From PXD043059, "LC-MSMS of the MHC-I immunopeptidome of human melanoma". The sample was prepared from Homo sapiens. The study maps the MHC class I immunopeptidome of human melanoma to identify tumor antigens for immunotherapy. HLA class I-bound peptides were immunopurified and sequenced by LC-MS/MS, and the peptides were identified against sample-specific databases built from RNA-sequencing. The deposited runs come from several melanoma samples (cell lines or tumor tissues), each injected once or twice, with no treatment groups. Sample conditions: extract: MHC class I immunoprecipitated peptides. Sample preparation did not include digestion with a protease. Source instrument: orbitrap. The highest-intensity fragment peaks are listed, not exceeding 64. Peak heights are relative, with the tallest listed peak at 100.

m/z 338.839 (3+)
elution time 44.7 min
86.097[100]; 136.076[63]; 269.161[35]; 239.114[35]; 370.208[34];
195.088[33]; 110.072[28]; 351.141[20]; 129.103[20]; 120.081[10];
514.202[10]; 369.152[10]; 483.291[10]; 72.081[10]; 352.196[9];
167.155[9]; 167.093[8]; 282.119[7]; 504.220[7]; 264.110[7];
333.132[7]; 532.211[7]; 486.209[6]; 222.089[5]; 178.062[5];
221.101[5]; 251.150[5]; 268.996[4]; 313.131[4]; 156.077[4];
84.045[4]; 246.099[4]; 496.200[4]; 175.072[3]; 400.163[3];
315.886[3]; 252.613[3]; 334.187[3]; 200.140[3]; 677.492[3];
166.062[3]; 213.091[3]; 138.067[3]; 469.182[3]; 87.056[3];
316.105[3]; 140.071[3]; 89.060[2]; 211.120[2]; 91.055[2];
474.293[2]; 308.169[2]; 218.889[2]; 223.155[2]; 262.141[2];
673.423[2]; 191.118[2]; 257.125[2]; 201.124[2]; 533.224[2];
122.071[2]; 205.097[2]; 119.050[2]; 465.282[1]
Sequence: GHSSYITHL (high, 99%)
Calculated monoisotopic mass: 1013.4930 Da; Cleavages seen: 6 of 8; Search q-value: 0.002; Source protein: Echinoderm microtubule-associated protein-like 4 (EML4, Q9HC35); Species: Homo sapiens; Neutral mass: 1013.495 Da; Residues whose order the peaks leave open: G1-H2, H8-L9
Marked peaks: 269.161: y2+ | 370.208: y3+ | 483.291: y4+ | 195.088: b2+ | 282.119: b3+ | 369.152: b4+ | 532.211: b5+ | 251.150: y2-H2O+ | 352.196: y3-H2O+ | 465.282: y4-H2O+ | 264.110: b3-H2O+ | 351.141: b4-H2O+ | 514.202: b5-H2O+ | 167.093: a2+ | 504.220: a5+ | 175.072: int(SS) | 211.120: int(TH-CO) | 221.101: int(TH-H2O) | 239.114: int(TH) | 86.097: Imm-L/I | 110.072: Imm-H | 136.076: Imm-Y